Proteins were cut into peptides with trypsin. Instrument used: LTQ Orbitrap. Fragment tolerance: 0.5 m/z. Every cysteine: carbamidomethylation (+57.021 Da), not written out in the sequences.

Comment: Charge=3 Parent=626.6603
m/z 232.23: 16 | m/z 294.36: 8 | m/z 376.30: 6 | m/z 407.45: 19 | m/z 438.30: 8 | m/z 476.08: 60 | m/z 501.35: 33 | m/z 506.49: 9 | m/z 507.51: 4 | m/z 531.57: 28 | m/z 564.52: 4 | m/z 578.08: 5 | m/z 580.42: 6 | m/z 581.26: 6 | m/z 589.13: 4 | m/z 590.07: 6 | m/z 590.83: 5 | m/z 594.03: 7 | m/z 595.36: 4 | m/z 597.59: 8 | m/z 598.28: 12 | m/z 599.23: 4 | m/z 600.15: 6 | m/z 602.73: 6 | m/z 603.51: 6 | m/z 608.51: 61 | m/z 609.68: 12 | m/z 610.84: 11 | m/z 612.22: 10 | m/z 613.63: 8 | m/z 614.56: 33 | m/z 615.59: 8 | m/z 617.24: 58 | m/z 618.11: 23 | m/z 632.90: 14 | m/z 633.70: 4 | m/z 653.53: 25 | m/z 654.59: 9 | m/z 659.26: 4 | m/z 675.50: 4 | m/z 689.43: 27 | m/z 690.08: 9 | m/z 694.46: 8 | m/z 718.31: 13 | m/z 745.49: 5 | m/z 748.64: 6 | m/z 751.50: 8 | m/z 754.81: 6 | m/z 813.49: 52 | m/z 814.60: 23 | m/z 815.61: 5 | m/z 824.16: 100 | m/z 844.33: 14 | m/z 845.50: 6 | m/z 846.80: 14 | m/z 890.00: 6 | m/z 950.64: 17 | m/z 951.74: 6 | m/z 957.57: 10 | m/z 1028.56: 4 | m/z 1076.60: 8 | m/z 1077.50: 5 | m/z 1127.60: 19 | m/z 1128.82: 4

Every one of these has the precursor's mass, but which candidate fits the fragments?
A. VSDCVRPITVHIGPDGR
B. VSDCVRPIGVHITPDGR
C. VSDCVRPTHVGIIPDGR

Select A (VSDCVRPITVHIGPDGR).

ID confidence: secure
Peak assignments: 232.23 [y2]; 376.30 [y7 2+]; 476.08 [y9 2+]; 501.35 [y5]; 564.52 [b10 2+]; 614.56 [y6]; 615.59 [y6 isotope]; 632.90 [b11 2+]; 689.43 [b12 2+ or a6]; 718.31 [b13 2+]; 751.50 [y7]; 824.16 [b15 2+]; 846.80 [y15 2+]; 890.00 [y16 2+]; 1028.56 [b9]; 1127.60 [b10]